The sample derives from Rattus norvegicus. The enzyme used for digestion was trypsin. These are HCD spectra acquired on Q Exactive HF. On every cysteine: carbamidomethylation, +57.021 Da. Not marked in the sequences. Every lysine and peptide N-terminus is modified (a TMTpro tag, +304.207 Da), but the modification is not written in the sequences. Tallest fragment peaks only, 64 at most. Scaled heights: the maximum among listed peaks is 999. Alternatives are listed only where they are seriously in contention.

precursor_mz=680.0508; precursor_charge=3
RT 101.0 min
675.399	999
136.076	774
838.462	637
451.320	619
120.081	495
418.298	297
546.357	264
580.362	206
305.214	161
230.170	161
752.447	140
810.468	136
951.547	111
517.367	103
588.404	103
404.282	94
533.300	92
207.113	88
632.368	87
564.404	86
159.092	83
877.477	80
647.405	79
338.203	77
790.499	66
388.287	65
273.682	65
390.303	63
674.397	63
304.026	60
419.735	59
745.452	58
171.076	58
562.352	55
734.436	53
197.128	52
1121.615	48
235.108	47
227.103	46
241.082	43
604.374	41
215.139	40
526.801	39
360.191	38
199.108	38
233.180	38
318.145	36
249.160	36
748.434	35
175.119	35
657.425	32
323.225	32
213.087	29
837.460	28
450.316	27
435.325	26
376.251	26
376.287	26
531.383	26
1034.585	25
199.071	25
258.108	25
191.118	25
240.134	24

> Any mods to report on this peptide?
No modifications to list.

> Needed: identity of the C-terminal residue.
Lysine, symbol K.

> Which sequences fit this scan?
{"LQEYITSFATEK": "very strong"}

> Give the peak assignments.
Imm-F	120.081
Imm-Y	136.076
internal IT-H2O	197.128
internal SF-CO	207.113
internal IT	215.139
internal SF	235.108
internal QE	258.108
intact tag	305.214
a1	390.303
b1	418.298
y1	451.320
b2	546.357
y2-H2O	562.352
y2	580.362
a3	647.405
b3	675.399
y4-H2O	734.436
y4	752.447
a4	810.468
b4	838.462
b5	951.547
b6-H2O	1034.585
b7-H2O	1121.615

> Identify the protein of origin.
Flavin-containing monooxygenase 3 (Fmo3, Q9EQ76), residues 87 to 98.

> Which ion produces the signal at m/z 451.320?
What appears at m/z 451.320 is y1, namely the last residue (K), charge 1+.

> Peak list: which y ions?
y1, y2 and y4.

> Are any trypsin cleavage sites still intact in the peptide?
There are none.